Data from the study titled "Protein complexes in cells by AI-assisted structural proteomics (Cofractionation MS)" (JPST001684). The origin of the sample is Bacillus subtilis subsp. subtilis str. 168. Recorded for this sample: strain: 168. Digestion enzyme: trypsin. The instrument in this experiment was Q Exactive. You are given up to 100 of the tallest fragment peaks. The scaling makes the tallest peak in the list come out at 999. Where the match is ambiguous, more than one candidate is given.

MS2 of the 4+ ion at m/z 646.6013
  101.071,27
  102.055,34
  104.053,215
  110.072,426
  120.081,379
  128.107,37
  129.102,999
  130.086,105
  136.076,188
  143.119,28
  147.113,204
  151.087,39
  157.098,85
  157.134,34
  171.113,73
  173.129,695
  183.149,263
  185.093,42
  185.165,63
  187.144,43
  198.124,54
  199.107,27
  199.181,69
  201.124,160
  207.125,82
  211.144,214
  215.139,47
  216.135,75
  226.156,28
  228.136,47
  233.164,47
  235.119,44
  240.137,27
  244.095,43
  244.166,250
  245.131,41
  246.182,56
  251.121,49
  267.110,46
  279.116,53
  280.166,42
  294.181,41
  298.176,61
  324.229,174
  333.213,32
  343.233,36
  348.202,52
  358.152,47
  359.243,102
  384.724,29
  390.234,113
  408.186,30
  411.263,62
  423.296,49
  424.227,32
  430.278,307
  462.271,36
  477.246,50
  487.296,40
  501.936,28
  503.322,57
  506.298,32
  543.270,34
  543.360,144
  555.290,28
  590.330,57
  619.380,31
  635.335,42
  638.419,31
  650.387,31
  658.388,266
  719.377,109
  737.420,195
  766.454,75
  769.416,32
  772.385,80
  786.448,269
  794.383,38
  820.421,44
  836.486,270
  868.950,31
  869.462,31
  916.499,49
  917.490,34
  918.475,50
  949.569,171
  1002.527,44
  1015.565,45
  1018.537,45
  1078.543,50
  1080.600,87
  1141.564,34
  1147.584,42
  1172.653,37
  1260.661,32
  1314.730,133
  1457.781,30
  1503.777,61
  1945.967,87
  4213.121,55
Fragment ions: 104.053 (imm(M)), 110.072 (imm(H)), 120.081 (imm(F)), 129.102 (y1-H2O), 130.086 (y1-NH3), 136.076 (imm(Y)), 147.113 (y1), 157.098 (b3++), 198.124 (b2-H2O), 199.107 (b2-NH3), 216.135 (b2), 246.182 (y2), 280.166 (SPI-H2O internal), 298.176 (SPI internal), 324.229 (PIL internal), 333.213 (y3), 358.152 (YGH internal), 390.234 (y4), 411.263 (SPIL internal), 423.296 (PILV internal), 501.936 (b13+++), 503.322 (y5), 555.290 (b10-NH3++), 635.335 (b11++), 638.419 (b6), 650.387 (y6), 737.420 (y7), 836.486 (y8), 949.569 (y9), 1080.600 (y10), 1314.730 (y12), 1457.781 (y13), 1503.777 (b13), 1945.967 (y17)
Candidate peptides:
  KSPILVYGHME[+14.0157]PHMIVSFLGSVK 90%
Modified residues: methylation on E11 | Molecular formula: C120H191N29O30S2 | Monoisotopic mass: 2582.3753 Da | Error: +0.3 ppm | Explained intensity: 47% | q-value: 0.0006 | Protein match: D-alanine--D-alanyl carrier protein ligase (dltA, P39581) | Neutral mass: 2582.376 Da